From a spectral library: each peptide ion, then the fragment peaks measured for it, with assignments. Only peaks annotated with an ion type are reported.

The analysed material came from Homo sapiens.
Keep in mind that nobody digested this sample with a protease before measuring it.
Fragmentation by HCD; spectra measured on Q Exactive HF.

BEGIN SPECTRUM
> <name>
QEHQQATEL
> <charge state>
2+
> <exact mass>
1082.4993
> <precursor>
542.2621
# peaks
84.046|34[imm E-H2O]  86.098|78[imm L/I]  101.072|14[a1]
102.056|60[imm E]  110.073|22[imm H]  132.103|67[y1]
240.099|7[b2-H2O]  243.136|100[y2-H2O]  261.146|7[y2]
317.144|18[b5-H2O++]  317.635|10[b5-NH3++]  326.149|26[b5++]
352.661|17[b6-H2O++]  353.153|8[b6-NH3++]  361.667|11[b6++]
377.161|14[b3-H2O]  378.144|7[b3-NH3]  394.181|41[int HQQ]
395.170|21[b3]  403.186|25[b7-H2O++]  403.682|12[b7-NH3++]
412.193|9[b7++]  465.224|7[int HQQA]  505.219|7[b4-H2O]
506.203|18[b4-NH3]  523.229|18[b4]  633.278|10[b5-H2O]
634.264|26[b5-NH3]  651.290|14[b5]  704.322|6[b6-H2O]
705.299|14[b6-NH3]  722.327|15[b6]  805.367|11[b7-H2O]
806.358|5[b7-H2O iso1]  823.373|12[b7]  952.417|6[b8]
END SPECTRUM
Confidence in the match: firm

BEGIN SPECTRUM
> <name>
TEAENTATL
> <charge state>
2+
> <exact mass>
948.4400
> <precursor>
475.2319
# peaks
74.061|58[a1]  84.046|13[imm E-H2O]  86.098|100[imm L/I]
87.057|8[imm N]  102.056|14[imm E]  132.103|51[y1]
203.104|29[a2]  213.089|5[b2-H2O]  215.141|10[y2-H2O]
231.100|22[b2]  233.152|34[y2]  284.127|3[b3-H2O]
286.178|5[y3-H2O]  315.133|4[int AEN]  545.221|4[b5]
628.266|4[b6-H2O]  646.274|4[b6]  701.348|3[y7-H2O]
END SPECTRUM
Confidence in the match: firm

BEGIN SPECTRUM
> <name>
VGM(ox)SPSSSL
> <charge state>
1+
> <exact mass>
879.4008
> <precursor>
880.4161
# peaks
70.066|9[imm P]  72.082|3[imm V]  129.103|4[a2]
157.099|6[b2]  167.083|1[int SP-H2O]  175.073|5[int SS]
185.094|14[int SP]  205.066|4[int GM(ox)]  207.081|1[int M(ox)S-CO]
217.066|1[int M(ox)S-H2O]  219.136|4[y2]  235.077|6[int M(ox)S]
240.137|2[b3-CH4SO]  254.116|11[int SPS-H2O]  272.126|11[int SPS]
274.088|3[int GM(ox)S-H2O]  288.157|2[y3-H2O]  292.098|6[int GM(ox)S]
304.135|13[b3]  306.168|7[y3]  327.169|3[b4-CH4SO]
332.130|1[int M(ox)SP]  359.159|12[int SPSS]  363.172|3[a4]
373.157|8[b4-H2O]  375.190|2[y4-H2O]  391.168|15[b4]
393.201|3[y4]  419.163|2[int M(ox)SPS]  424.223|2[b5-CH4SO]
470.209|4[b5-H2O]  472.244|10[y5-H2O]  488.221|3[b5]
490.255|100[y5]  511.256|3[b6-CH4SO]  557.244|4[b6-H2O]
559.278|5[y6-H2O]  575.256|5[b6]  577.288|21[y6]
598.287|3[b7-CH4SO]  644.274|4[b7-H2O]  662.289|3[b7]
685.320|2[b8-CH4SO]  731.309|3[b8-H2O]  749.320|2[b8]
816.415|6[p-CH4SO]  862.400|1[p-H2O]
END SPECTRUM
Confidence in the match: firm

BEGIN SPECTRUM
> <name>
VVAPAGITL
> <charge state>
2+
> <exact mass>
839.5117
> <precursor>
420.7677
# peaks
70.066|12[imm P]  72.082|44[imm V]  74.061|79[imm T]
86.098|100[imm L/I]  132.103|74[y1]  141.103|7[int AP-CO]
143.119|3[int VA-CO]  169.099|16[int AP]  171.114|3[int VA]
171.151|62[a2]  199.146|41[b2]  215.141|17[y2-H2O]
226.120|33[int PAG]  233.152|83[y2]  240.137|4[int APA]
268.168|2[int VAP]  270.183|10[b3]  272.163|3[int GIT]
297.159|12[int APAG]  328.226|2[y3-H2O]  339.206|31[int VAPA]
367.237|3[b4]  385.247|2[y4-H2O]  410.280|2[a5]
412.258|1[p-NH3++]  438.275|11[b5]  440.255|6[int PAGIT]
467.301|4[a6]  495.297|21[b6]  553.338|3[y6-H2O]
571.348|4[y6]  580.385|3[a7]  608.382|5[b7]
624.376|3[y7-H2O]  642.388|3[y7]  691.419|1[b8-H2O]
END SPECTRUM
Confidence in the match: firm